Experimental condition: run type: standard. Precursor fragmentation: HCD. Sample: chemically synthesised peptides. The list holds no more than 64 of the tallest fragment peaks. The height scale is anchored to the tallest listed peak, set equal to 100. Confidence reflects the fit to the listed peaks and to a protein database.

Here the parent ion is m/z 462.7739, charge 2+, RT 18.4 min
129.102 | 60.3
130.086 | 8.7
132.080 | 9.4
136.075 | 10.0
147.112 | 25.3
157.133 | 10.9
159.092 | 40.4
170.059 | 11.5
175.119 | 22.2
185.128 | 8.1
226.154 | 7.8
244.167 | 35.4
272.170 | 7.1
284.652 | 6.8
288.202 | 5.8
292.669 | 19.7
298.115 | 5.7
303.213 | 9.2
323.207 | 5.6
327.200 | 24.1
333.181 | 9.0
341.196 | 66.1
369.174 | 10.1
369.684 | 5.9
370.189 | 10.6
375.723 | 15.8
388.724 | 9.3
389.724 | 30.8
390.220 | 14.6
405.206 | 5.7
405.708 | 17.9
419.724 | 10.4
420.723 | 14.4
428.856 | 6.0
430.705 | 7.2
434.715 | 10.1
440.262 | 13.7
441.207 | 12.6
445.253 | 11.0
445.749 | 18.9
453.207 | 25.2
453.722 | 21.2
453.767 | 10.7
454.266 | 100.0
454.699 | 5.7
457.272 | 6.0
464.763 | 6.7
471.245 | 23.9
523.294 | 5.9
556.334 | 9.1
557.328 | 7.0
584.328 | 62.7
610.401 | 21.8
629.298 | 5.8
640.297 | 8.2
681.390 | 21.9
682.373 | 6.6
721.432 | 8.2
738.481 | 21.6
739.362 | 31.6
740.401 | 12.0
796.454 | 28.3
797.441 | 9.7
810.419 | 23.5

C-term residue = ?
Lysine (K)

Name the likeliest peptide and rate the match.
1. WQRLPPK: 0.90

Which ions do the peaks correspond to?
y1-H2O 129.10
y1-NH3 130.09
y1 147.11
imm W 159.09
y2-H2O 226.15
y2 244.17
b4++ 292.67
b2-NH3 298.12
y3-H2O 323.21
b5++ 341.20
b6++ 389.72
precursor-H2O++ 453.77
precursor-NH3++ 454.27
b3 471.25
a4 556.33
b4 584.33
y5 610.40
b5 681.39
y6-NH3 721.43

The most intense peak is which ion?
The ion precursor-NH3++ gives the peak at m/z 454.266; it corresponds to the whole peptide after loss of ammonia.

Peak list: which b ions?
b3, b4, b5 and b6.

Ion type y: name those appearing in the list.
y1, y2 and y5.

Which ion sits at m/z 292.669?
The signal at m/z 292.669 is annotated b4++: the first 4 residues (WQRL), charge 2+.